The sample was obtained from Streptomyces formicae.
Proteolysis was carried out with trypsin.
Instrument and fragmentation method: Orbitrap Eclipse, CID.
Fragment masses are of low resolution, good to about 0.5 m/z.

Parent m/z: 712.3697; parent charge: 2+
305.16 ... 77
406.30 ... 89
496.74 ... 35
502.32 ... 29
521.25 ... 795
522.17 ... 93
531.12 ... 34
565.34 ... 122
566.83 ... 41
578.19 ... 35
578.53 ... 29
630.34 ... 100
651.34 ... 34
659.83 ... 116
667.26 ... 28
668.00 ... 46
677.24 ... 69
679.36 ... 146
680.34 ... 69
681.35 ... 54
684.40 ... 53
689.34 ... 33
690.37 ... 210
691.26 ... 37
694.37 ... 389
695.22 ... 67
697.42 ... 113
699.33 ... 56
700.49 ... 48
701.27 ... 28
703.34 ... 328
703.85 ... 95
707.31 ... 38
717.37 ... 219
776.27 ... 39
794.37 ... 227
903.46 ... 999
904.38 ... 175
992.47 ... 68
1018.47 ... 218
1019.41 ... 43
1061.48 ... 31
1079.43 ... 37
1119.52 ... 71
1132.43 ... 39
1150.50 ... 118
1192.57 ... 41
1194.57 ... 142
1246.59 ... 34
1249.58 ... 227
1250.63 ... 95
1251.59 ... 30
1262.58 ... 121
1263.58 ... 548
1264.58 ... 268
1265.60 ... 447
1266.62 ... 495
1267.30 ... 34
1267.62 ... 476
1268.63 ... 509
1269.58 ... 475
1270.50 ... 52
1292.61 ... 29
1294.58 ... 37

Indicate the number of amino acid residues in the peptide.
11 amino acid residues.

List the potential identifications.
[TMTpro]-TDGESPTSAVR, almost certain

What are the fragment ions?
y9 at 903.46, b2 at 521.25, precursor-18^2 at 703.34, b5 at 794.37, b10 at 1249.58, y7 at 717.37, y10 at 1018.47, y9+i at 904.38, a4 at 679.36, b9 at 1150.50, y6 at 630.34, b10+i at 1250.63, b2+i at 522.17, b1 at 406.30, b7 at 992.47, y7-18 at 699.33, y10+i at 1019.41, b5-18 at 776.27, b4 at 707.31, b8 at 1079.43, b3 at 578.19, b4-18 at 689.34, b8-18 at 1061.48

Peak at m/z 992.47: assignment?
At m/z 992.47: b7, corresponding to the first 7 residues (TDGESPT), charge 1+.

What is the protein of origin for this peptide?
Nudix hydrolase domain-containing protein (KY5_7331c, A0A291QKW1), residues 355 to 365.

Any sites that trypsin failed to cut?
It has none.